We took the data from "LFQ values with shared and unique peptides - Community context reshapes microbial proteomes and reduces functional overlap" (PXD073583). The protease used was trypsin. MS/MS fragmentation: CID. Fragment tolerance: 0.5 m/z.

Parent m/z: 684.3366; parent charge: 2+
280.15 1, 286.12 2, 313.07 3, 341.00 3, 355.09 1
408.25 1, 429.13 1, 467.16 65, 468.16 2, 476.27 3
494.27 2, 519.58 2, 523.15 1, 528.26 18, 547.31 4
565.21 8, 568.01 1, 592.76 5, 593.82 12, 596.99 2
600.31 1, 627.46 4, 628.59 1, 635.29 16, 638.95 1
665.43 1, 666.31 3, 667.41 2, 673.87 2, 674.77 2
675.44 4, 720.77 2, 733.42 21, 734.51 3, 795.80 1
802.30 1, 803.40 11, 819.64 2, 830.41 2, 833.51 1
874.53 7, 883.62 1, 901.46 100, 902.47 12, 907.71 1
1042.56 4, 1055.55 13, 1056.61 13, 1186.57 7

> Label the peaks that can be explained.
313.07 is y(2) +MY, 467.16 is y(4) +PG, 635.29 is y(6) +PA, 803.40 is y(8) +PA, 874.53 is y(9) +A, 1042.56 is y(11) +PA, 565.21 is b(6), 733.42 is b(8) +PA, 830.41 is b(9) +P, 901.46 is b(10) +A, 1055.55 is b(12) +PG, 1186.57 is b(13) +M, 476.27 is b(5)-18, 547.31 is b(6)-18, 675.44 is prec-18^2+, 468.16 is y(4) isotope, 734.51 is b(8) isotope, 902.47 is b(10) isotope

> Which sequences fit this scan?
EPVPAAPAPAPGMY
Probability: 0.99

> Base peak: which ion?
m/z: 901.46 | Ion: b(10) | Description: the first 10 residues (EPVPAAPAPA), charge 1+

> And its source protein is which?
Chaperonin GroEL (groEL, A0A1M5YVS5, Butyrivibrio fibrisolvens), residues 525 to 538.

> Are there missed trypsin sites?
Missed cleavages: none.

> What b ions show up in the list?
b6, b8, b9, b10, b12 and b13.